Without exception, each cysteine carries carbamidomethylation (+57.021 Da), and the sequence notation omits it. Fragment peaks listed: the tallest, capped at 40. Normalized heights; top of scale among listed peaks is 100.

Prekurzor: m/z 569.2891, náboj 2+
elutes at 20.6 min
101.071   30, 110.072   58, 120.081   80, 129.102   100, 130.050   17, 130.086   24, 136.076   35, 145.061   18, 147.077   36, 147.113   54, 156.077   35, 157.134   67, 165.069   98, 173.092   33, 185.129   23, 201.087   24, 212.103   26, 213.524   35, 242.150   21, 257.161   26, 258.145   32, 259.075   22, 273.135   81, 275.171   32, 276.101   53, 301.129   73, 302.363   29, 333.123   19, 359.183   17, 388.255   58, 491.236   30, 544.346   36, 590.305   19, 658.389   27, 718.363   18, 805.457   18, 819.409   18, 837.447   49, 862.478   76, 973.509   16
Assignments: 147.113 = y1; 275.171 = y2; 388.255 = y3; 544.346 = y5; 658.389 = y6; 805.457 = y7; 862.478 = y8; 276.101 = b2; 333.123 = b3; 129.102 = y1-H2O; 130.086 = y1-NH3; 257.161 = y2-H2O; 258.145 = y2-NH3; 973.509 = y9-NH3; 212.103 = b2-CH4SO; 259.075 = b2-NH3; 101.071 = immonium Q; 120.081 = immonium F
What it could be: {"M(+15.99)QGFNGVLQK": "almost certain"}
Elemental formula: C49H80N14O15S; Backbone bonds with an ion: 7 of 9

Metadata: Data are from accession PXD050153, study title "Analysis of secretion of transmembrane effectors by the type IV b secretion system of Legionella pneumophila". Material from Legionella pneumophila was analysed. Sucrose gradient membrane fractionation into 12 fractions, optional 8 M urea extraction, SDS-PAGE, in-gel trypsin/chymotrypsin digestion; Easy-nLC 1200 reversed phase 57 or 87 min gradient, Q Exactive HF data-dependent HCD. The digesting enzyme was trypsin. These are HCD spectra.